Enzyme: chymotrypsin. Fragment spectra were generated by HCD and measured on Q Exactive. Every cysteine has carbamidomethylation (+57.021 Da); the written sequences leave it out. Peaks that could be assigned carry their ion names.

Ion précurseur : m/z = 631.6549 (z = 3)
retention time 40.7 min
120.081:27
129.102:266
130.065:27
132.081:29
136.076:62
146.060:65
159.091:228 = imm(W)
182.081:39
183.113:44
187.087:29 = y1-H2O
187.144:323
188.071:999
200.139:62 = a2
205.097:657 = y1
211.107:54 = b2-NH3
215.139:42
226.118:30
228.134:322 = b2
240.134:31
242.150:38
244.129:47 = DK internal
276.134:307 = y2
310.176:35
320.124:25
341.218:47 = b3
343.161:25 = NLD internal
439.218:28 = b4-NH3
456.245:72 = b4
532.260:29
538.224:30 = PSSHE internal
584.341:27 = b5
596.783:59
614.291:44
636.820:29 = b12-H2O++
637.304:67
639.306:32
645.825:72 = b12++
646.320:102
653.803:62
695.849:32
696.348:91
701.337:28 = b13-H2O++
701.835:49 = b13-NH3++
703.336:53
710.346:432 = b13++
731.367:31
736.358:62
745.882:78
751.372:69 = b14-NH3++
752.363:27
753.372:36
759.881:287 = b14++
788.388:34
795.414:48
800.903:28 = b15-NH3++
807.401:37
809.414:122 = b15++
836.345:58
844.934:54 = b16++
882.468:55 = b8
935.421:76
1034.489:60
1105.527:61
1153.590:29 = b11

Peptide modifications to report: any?
No, nothing to report.

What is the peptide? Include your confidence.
{"INLDKPSNPSSHEVVAW": 0.99}